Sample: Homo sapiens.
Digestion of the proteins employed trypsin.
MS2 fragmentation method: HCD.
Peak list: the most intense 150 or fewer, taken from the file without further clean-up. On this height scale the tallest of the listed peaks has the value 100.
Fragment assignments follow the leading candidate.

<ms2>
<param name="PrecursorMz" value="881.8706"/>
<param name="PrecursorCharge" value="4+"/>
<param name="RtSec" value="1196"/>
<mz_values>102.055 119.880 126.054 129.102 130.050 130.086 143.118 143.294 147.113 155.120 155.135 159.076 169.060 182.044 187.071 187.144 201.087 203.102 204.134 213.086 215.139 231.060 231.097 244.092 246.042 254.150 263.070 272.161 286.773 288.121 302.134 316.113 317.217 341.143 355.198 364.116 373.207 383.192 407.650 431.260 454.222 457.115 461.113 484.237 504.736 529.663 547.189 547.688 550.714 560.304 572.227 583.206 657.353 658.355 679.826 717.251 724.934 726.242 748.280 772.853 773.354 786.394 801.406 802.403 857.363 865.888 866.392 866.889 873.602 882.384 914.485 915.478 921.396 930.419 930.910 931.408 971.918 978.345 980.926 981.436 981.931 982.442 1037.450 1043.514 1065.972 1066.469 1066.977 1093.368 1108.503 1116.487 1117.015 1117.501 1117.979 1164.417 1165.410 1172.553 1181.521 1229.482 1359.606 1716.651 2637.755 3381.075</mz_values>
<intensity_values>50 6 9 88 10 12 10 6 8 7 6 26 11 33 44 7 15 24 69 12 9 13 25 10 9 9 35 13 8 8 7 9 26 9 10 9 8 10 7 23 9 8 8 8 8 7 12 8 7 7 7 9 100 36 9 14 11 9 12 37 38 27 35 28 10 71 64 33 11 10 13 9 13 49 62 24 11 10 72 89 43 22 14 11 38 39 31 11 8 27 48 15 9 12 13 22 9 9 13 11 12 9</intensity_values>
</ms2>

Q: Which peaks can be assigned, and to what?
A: 147.113 [y1], 204.134 [y2], 317.217 [y3], 431.260 [y4], 560.304 [y5], 657.353 [y6], 786.394 [y7], 914.485 [y8], 1043.514 [y9], 1172.553 [y10], 679.826 [y12++], 772.853 [y14++], 865.888 [y16++], 930.419 [y17++], 980.926 [y18++], 1065.972 [y20++], 1116.487 [y21++], 263.070 [b2], 748.280 [b7], 978.345 [b9], 1093.368 [b10], 547.189 [b10++], 1164.417 [b11], 129.102 [y1-H2O], 130.086 [y1-NH3], 857.363 [y16-NH3++], 921.396 [y17-H2O++], 971.918 [y18-H2O++], 717.251 [b14-H2O++], 159.076 [int TG], 187.071 [int DA], 187.144 [int LT-CO], 201.087 [int AE], 203.102 [int ET-CO], 213.086 [int ET-H2O], 215.139 [int LT], 231.060 [int DD], 231.097 [int ET], 244.092 [int QD], 254.150 [int TGL-H2O], 272.161 [int TGL], 288.121 [int ETG], 302.134 [int AET], 316.113 [int DAE], 341.143 [int PEN], 355.198 [int KEP], 373.207 [int TGLT], 461.113 [int DDDD], 484.237 [int EKEP], 102.055 [imm E], 547.688 [b10++ isotope], 658.355 [y6 isotope], 773.354 [y14++ isotope], 866.392 [y16++ isotope], 866.889 [y16++ 2nd isotope], 981.436 [y18++ isotope], 981.931 [y18++ 2nd isotope], 982.442 [y18++ 3rd isotope], 1066.469 [y20++ isotope], 1066.977 [y20++ 2nd isotope]

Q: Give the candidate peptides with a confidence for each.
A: DM(+15.99)KGGQDDDDAETGLTEGEGEGEEEKEPENLGK (confidence 99%)

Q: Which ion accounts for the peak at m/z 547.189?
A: Peak at m/z 547.189, assigned b10++: the first 10 residues (DMKGGQDDDD), charge 2+.

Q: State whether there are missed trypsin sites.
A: Yes: after K3 and K26 (2 in all).

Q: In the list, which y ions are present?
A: y1, y2, y3, y4, y5, y6, y7, y8, y9, y10, y12, y14, y16, y17, y18, y20 and y21.